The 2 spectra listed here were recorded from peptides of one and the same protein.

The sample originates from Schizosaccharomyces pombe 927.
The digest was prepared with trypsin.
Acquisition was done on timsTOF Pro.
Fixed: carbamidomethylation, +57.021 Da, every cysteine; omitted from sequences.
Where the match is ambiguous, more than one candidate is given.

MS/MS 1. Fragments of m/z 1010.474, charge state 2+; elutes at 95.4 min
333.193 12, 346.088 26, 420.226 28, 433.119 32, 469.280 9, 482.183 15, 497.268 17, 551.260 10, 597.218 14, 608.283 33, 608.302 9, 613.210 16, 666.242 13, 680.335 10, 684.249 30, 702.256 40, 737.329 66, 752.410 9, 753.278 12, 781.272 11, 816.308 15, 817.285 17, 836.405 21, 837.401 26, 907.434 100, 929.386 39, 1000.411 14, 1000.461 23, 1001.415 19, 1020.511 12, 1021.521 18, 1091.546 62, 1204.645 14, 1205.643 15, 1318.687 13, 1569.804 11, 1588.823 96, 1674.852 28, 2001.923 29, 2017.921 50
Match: DDDSPTANIAIAVEGMSWK
Estimated confidence: high, 99%
Runners-up: none
Peak annotations: 333.19 = y2 | 346.09 = b3 | 420.23 = y3 | 433.12 = b4 | 497.27 = internal PTANI | 551.26 = y4 | 608.28 = y5 | 613.21 = b6-18 | 684.25 = b7-18 | 702.26 = b7 | 737.33 = y6 | 816.31 = b8 | 836.41 = y7 | 907.43 = y8 | 929.39 = b9 | 1000.41 = b10 | 1020.51 = y9 | 1091.55 = y10 | 1204.65 = y11 | 1205.64 = y11 M+1 | 1318.69 = y12 | 1569.80 = y15-18 | 1674.85 = y16

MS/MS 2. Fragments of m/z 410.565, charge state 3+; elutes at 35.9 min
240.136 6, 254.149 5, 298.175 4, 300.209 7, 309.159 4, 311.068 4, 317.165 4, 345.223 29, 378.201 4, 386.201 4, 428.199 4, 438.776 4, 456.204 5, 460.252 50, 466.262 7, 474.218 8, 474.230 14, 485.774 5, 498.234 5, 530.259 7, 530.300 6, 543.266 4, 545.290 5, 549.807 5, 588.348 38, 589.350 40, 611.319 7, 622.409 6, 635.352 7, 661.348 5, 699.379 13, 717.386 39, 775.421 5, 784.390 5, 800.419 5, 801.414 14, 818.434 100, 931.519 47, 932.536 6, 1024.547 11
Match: IGQITEKDVAR
Estimated confidence: high, 99%
Runners-up: none
Peak annotations: 345.22 = y3 | 460.25 = y4 | 466.26 = y8(2+) | 474.22 = internal TEKD | 530.30 = y9(2+) | 588.35 = y5 | 699.38 = y6-18 | 717.39 = y6 | 800.42 = y7-18 | 801.41 = y7-17 | 818.43 = y7 | 931.52 = y8

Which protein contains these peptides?
Probable mitochondrial-processing peptidase subunit beta (qcr1, Q9P7X1).

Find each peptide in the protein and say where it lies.
DDDSPTANIAIAVEGMSWK (256-274), IGQITEKDVAR (410-420).

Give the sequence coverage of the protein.
The coverage comes to 30 of 457 residues, or 7%.